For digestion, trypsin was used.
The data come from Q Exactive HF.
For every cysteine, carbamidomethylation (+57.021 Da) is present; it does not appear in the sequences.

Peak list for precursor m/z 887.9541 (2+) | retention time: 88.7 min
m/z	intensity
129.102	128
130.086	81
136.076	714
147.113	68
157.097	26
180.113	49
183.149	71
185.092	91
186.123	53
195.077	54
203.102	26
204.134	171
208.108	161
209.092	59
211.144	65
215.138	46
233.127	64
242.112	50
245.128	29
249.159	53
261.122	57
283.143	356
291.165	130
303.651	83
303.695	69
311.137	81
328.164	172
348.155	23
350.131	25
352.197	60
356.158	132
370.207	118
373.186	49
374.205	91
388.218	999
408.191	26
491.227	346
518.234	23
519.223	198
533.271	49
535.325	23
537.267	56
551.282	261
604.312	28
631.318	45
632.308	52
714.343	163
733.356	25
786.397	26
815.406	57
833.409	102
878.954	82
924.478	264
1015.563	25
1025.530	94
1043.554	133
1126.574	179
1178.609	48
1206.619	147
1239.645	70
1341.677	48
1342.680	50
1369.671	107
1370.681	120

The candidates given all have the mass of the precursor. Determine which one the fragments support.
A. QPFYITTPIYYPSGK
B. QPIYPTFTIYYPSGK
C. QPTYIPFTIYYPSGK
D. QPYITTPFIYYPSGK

Which one? A, QPFYITTPIYYPSGK.

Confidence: high, 99%
Fragment ions: 129.102 is y1-H2O, 130.086 is y1-NH3, 136.076 is imm. Y, 147.113 is y1, 157.097 is int. PS-CO, 183.149 is int. PI-CO, 185.092 is int. PS, 186.123 is y2-H2O, 203.102 is int. TT, 204.134 is y2, 208.108 is b2-H2O, 209.092 is b2-NH3, 211.144 is int. PI, 215.138 is int. IT, 233.127 is int. YP-CO, 242.112 is int. PSG, 245.128 is int. PF, 261.122 is int. YP, 283.143 is int. FY-CO, 291.165 is y3, 311.137 is int. FY, 348.155 is int. YPS, 356.158 is b3-NH3, 370.207 is y4-H2O, 373.186 is b3, 374.205 is int. PIY, 388.218 is y4, 408.191 is int. PFY, 518.234 is b4-H2O, 519.223 is b4-NH3, 533.271 is y5-H2O, 537.267 is int. PIYY, 551.282 is y5, 631.318 is b5-H2O, 632.308 is b5-NH3, 714.343 is y6, 733.356 is b6-NH3, 815.406 is y14-NH3 2+, 833.409 is b7-H2O, 878.954 is p-H2O 2+, 924.478 is y8, 1025.530 is y9, 1043.554 is b9-H2O, 1126.574 is y10, 1206.619 is b10-H2O, 1369.671 is b11-H2O, 1370.681 is b11-H2O M+1